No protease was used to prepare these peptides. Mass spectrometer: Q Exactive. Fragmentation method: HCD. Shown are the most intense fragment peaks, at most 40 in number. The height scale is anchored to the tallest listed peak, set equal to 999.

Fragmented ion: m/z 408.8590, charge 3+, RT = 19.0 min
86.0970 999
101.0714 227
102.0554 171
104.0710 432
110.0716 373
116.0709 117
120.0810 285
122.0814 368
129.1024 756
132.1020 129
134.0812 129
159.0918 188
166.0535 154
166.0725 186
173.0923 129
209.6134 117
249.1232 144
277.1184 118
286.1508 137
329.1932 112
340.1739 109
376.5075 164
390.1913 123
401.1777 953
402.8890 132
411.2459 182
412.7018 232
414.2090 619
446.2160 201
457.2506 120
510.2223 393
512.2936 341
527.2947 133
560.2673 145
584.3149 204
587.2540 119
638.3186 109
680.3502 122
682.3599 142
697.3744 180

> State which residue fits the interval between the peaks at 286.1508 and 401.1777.
Subtraction gives 115.0269, which matches the residue mass of aspartate (D) (115.0269).

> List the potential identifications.
1. REDWKSKEM(+15.99): 0.90

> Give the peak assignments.
immonium E = 102.0554 | immonium W = 159.0918 | y1 = 166.0535 | b2 = 286.1508 | b3 = 401.1777 | y6^2 = 412.7018 | y4 = 510.2223 | b4 = 587.2540 | y5 = 638.3186

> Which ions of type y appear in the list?
y1, y4, y5 and y6.